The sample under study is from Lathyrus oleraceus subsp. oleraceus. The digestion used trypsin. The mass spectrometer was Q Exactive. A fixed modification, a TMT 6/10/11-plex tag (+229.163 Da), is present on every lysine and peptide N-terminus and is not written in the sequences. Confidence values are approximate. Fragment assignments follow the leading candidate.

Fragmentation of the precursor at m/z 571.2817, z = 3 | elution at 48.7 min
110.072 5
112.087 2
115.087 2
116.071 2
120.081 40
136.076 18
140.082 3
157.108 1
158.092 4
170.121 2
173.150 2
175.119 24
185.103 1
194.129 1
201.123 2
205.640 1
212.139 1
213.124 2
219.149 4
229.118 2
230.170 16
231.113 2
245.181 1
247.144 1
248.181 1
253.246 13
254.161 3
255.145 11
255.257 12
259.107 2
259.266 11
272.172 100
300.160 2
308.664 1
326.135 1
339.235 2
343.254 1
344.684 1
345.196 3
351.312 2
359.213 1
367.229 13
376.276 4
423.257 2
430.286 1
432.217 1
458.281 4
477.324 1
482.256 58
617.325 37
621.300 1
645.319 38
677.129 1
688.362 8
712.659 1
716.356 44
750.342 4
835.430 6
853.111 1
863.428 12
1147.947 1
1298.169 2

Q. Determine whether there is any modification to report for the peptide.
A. No reportable modification.

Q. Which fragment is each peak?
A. [(110.072, "H immonium"), (112.087, "R-NH3 immonium"), (120.081, "F immonium"), (136.076, "Y immonium"), (157.108, "y1-H2O"), (158.092, "y1-NH3"), (175.119, "y1"), (201.123, "internal-VE-CO"), (219.149, "internal-FV-CO"), (229.118, "internal-VE"), (230.170, "intact tag"), (247.144, "internal-FV"), (254.161, "y2-H2O"), (255.145, "y2-NH3"), (272.172, "y2"), (339.235, "a1"), (367.229, "b1"), (432.217, "b5++"), (482.256, "b2"), (617.325, "a3"), (621.300, "y5"), (645.319, "b3"), (688.362, "a4"), (716.356, "b4"), (750.342, "y6"), (835.430, "a5"), (863.428, "b5")]

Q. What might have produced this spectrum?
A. HDYAFVEFSDPR, probability 0.99

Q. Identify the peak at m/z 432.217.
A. Identity of m/z 432.217: b5++ - the first 5 residues (HDYAF), charge 2+.

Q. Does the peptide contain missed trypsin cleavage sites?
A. The peptide contains none.

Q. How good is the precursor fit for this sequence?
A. Theoretical m/z 571.2808; mass error +1.6 ppm.